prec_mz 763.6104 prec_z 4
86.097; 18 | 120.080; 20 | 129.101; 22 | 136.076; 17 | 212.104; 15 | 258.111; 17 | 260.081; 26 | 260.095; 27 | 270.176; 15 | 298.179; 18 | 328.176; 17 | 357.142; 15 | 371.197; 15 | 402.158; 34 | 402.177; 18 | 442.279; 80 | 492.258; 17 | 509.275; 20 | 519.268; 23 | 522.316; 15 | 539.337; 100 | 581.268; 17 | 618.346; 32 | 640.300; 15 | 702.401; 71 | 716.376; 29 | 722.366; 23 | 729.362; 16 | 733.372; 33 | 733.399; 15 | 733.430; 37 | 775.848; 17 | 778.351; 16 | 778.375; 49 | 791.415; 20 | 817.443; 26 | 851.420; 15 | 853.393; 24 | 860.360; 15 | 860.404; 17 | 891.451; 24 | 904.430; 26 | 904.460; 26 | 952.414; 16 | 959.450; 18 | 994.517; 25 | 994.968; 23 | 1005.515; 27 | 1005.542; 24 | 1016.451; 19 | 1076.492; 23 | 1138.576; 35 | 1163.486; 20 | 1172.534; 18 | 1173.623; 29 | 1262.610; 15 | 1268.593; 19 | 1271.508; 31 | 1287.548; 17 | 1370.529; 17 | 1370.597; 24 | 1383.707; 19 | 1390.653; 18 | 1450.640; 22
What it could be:
1) SPGHILC(+57.02)C(+57.02)EC(+57.02)GVPISPNPANIC(+57.02)VAC(+57.02)LR | highly likely
Monoisotopic mass: 3050.4017 Da
Mass error: +3.5 ppm
Share of listed intensity explained: 16%
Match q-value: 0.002
Organism: Homo sapiens
Observed mass: 3050.412 Da
Stretches of unproven order: S1-I5, L6-G11, P13-A19, A24-R27
Ions assigned: 86.10 immonium L/I, 492.26 b5, 519.27 y4, 618.35 y5, 778.38 y6, 891.45 y7, 1005.52 y8, 1271.51 b11, 1370.60 b12

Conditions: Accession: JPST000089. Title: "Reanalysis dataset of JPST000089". The analysed material came from Homo sapiens. For digestion, trypsin was used. The mass spectrometer used for acquisition was TripleTOF 5600.